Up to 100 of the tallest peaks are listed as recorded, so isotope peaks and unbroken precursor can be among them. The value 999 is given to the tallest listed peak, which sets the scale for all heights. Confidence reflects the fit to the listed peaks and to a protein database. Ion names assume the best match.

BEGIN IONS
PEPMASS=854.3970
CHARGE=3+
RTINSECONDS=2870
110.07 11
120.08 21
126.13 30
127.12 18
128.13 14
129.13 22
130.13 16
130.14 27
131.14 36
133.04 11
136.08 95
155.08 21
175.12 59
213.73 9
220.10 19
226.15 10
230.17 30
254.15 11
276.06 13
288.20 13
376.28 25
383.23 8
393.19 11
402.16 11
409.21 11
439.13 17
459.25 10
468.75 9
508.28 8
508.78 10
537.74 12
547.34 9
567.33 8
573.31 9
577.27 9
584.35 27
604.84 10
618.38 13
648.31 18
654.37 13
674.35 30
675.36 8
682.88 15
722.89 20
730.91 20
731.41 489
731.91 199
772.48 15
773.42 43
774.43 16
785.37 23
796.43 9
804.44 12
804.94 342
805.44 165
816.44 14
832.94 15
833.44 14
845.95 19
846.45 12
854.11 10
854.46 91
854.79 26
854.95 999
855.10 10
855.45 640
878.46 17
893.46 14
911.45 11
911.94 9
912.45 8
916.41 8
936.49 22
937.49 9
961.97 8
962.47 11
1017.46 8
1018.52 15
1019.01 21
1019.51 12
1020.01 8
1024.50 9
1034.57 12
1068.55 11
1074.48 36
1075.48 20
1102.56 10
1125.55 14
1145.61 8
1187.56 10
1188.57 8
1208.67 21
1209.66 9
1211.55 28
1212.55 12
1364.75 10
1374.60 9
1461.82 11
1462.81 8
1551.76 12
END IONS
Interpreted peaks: imm H 110.07, tag reporter 126.13, tag reporter 127.12, tag reporter 128.13, tag reporter 129.13, tag reporter 130.13, tag reporter 130.14, tag reporter 131.14, imm C(cam) 133.04, imm Y 136.08, y(1) 175.12, tag ion 230.17, y(6)^2+ 393.19, internal YC[Carbamidomethyl]D 439.13, y(9)^2+ 537.74, y(4) 577.27, y(5) 648.31, b(4) 674.35, b(4) isotope 675.36, b(5) 773.42, b(5) isotope 774.43, y(6) 785.37, y(7) 916.41, b(6) 936.49, b(6) isotope 937.49, y(8) 1017.46, y(9) 1074.48, y(9) isotope 1075.48, y(10) 1187.56, y(10) isotope 1188.57, b(8) 1211.55, b(8) isotope 1212.55, b(9) 1374.60
Rank 1: [TMT6plex]-SIEDVYC[Carbamidomethyl]DYLGTMHAC[Carbamidomethyl]LER [0.99]
Modifications: a TMT 6/10/11-plex tag on the N-terminus, carbamidomethylation on C7 and carbamidomethylation on C16
Calculated mass: 2560.1599 Da
Bonds covered: 12 of 18
Organism: Oceanidesulfovibrio marinus
Precursor neutral mass: 2560.169 Da
Residues the ladder does not order: S1-D4, C7-D8, C16-E18

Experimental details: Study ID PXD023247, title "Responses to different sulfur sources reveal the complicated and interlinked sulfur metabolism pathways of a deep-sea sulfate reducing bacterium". Sample organism: Oceanidesulfovibrio marinus. Digestion enzyme: trypsin. The fragmentation method was HCD, and the measurements were made on Q Exactive Plus.